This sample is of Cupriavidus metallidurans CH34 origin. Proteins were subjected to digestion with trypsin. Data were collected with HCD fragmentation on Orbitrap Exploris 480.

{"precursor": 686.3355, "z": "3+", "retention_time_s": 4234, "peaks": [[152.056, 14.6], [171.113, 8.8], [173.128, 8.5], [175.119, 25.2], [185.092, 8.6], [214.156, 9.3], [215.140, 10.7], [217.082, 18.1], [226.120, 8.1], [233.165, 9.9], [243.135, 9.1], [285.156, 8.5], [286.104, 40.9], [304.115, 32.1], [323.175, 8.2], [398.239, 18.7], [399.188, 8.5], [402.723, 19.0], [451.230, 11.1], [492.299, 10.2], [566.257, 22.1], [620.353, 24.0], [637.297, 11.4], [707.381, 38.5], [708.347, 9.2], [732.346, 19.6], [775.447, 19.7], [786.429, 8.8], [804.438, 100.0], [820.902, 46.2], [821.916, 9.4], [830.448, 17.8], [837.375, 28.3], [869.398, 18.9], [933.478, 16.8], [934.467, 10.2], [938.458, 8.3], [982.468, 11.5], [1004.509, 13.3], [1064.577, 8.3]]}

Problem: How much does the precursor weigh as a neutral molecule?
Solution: That works out to 2055.985 Da: (m/z − 1.00728) × 3.

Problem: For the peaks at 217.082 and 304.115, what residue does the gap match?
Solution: Here the gap is 87.033, a match for serine (S) with its residue mass of 87.032.

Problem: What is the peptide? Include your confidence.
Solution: TDSLPPQQDAAEPSGAVAFR (confident, 99%)

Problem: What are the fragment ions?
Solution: 171.113: int AV, 175.119: y1, 185.092: int PS, 217.082: b2, 226.120: int PQ, 286.104: b3-H2O, 304.115: b3, 399.188: b4-H2O, 402.723: y8++, 451.230: int PPQQ, 492.299: y4, 566.257: int PPQQD, 620.353: y6, 637.297: int PPQQDA, 707.381: y7, 786.429: y8-H2O, 804.438: y8, 820.902: y16++, 933.478: y9, 1004.509: y10

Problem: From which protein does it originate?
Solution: GTPase Era (era, Q1LKN2), residues 2 to 21.

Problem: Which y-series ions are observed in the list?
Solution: y1, y4, y6, y7, y8, y9, y10 and y16.